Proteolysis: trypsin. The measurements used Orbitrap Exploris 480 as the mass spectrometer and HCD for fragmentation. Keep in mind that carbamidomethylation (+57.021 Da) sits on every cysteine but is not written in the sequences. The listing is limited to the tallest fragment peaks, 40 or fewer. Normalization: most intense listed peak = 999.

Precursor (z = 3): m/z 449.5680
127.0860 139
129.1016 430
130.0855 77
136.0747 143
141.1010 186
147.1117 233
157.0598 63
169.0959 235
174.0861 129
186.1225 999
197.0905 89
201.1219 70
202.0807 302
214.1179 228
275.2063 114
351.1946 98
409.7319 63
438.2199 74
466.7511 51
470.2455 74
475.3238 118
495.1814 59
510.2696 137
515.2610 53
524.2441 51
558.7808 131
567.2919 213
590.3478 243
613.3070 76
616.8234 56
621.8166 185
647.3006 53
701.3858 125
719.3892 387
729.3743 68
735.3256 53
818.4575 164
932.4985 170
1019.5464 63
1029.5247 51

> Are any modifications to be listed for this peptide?
None.

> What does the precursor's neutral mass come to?
Multiplying (m/z − 1.00728) by 3 gives a neutral mass of 1345.682 Da.

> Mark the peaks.
147.11: y1 | 275.21: y2 | 475.32: y4 | 590.35: y5 | 719.39: y6 | 818.46: y7 | 409.73: y7(2+) | 932.50: y8 | 466.75: y8(2+) | 510.27: y9(2+) | 567.29: y10(2+) | 616.82: y11(2+) | 214.12: b2 | 129.10: y1-18 | 130.09: y1-17 | 701.39: y6-18 | 351.19: y6-18(2+) | 558.78: y10-17(2+) | 197.09: b2-17 | 186.12: a2 | 174.09: int(NS-28) | 201.12: int(SL) | 202.08: int(NS)

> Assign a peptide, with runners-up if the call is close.
#1 NVNSNVEDSLKK: near certain, 99%

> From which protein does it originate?
hydroxymethylglutaryl-CoA lyase (CELE_Y71G12B.10, Q95XN1), residues 125 to 136.

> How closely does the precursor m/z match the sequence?
The deviation from the calculated m/z of 449.5685 is -1.2 ppm.

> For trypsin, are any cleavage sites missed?
Cleavage was missed after K11, for a total of 1.